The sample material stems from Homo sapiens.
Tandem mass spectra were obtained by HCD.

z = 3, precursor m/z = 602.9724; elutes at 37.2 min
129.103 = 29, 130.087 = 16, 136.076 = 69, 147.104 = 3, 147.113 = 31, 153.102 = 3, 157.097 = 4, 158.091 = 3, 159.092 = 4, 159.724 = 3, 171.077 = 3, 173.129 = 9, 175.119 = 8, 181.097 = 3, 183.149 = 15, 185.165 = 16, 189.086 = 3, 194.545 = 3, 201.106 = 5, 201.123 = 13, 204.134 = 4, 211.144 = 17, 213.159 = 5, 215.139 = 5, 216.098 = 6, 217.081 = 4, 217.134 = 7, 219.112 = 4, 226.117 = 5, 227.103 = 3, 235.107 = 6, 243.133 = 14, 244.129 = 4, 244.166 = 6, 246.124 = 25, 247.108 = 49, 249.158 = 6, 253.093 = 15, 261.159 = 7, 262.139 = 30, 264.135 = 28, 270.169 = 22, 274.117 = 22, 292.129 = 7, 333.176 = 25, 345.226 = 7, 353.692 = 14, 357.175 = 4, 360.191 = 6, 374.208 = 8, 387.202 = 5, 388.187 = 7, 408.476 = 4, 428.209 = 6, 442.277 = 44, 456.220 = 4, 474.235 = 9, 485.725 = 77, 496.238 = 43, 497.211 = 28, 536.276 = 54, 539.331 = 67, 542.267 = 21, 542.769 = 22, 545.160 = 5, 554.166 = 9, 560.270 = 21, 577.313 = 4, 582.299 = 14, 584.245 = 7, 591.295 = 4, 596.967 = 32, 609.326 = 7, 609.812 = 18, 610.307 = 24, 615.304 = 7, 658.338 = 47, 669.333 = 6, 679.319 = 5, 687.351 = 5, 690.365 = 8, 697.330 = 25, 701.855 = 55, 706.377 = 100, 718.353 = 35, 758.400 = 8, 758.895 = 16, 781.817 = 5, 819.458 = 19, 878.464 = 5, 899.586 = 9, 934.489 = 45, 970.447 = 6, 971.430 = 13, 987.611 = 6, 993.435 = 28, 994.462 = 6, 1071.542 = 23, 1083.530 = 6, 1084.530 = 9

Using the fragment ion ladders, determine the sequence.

With m/z 602.9724 and charge 3+, the precursor has a neutral mass of 1805.895 Da.

y ions, from the C-terminus, starting at water plus a proton (19.018):
y1 147.113: +128.095 = K
y2 262.139: +115.026 = D
y3 333.176: +71.037 = A
y4 496.238: +163.062 = Y
y5 609.326: +113.088 = L/I
y6 706.377: +97.051 = P
y7 819.458: +113.081 = L/I
y8 934.489: +115.031 = D
y9 1071.542: +137.053 = H
Delta (MH+ - last y): 735.36 = residues not identified by this step

So far the sequence reads <735.36>HDLPLYADK, with masses in place of the unread parts. L stands for leucine or isoleucine, which have the same mass.

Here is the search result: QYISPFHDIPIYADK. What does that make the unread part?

735.36: QYISPF, 735.359 by calculation
The whole peptide comes to 1805.899 Da, against 1805.895 measured.

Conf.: 99%
Assignments: 129.103 [y1-H2O]; 130.087 [y1-NH3]; 136.076 [imm. Y]; 147.113 [y1]; 173.129 [internal IS-CO]; 183.149 [internal IP-CO]; 201.123 [internal IS]; 211.144 [internal IP]; 235.107 [internal YA]; 244.129 [y2-H2O]; 253.093 [internal HD]; 262.139 [y2]; 264.135 [a2]; 274.117 [b2-H2O]; 292.129 [b2]; 333.176 [y3]; 353.692 [y6++]; 374.208 [internal PIY]; 387.202 [b3-H2O]; 388.187 [b3-NH3]; 428.209 [b7-H2O++]; 474.235 [b4-H2O]; 485.725 [b8-H2O++]; 496.238 [y4]; 497.211 [internal PFHD]; 536.276 [y9++]; 542.267 [b9-H2O++]; 542.769 [b9-H2O++ M+1]; 560.270 [internal PIYAD]; 596.967 [prec-H2O+++]; 609.326 [y5]; 609.812 [y10++]; 658.338 [y11++]; 701.855 [y12++]; 706.377 [y6]; 718.353 [b6-H2O]; 758.400 [y13++]; 819.458 [y7]; 934.489 [y8]; 970.447 [b8-H2O]; 971.430 [b8-NH3]; 1071.542 [y9]; 1083.530 [b9-H2O]